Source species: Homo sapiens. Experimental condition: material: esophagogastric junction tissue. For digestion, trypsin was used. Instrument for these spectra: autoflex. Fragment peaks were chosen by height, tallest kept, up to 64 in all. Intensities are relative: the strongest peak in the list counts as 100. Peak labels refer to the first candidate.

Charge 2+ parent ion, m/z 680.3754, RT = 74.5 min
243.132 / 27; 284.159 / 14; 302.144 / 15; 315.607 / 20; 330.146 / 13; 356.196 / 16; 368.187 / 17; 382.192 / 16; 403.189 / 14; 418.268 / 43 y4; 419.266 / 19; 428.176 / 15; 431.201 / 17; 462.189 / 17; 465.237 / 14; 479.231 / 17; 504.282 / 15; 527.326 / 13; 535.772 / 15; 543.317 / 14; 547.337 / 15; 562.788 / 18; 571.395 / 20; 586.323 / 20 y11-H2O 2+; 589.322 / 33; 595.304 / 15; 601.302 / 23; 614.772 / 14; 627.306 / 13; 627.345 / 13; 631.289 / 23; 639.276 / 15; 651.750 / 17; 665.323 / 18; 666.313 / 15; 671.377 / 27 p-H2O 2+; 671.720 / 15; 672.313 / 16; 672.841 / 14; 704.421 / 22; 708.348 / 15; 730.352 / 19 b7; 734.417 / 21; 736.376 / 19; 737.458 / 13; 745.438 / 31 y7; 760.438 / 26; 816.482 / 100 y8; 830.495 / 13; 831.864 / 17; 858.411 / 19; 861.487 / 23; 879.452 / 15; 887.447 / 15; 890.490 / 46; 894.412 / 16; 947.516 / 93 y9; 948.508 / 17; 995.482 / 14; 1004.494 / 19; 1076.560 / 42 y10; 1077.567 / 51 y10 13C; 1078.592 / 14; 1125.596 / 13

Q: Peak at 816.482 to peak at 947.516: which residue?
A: They sit 131.034 apart, and that matches methionine (M) (residue mass 131.040).

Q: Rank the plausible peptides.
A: GIIEMADLVAVTK
Confidence in the match: very strong

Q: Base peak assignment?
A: Peak at m/z 816.482, assigned y8: the last 8 residues (ADLVAVTK), charge 1+.

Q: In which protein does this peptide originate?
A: Methylmalonic aciduria type A protein, mitochondrial (MMAA, Q8IVH4), residues 278 to 290.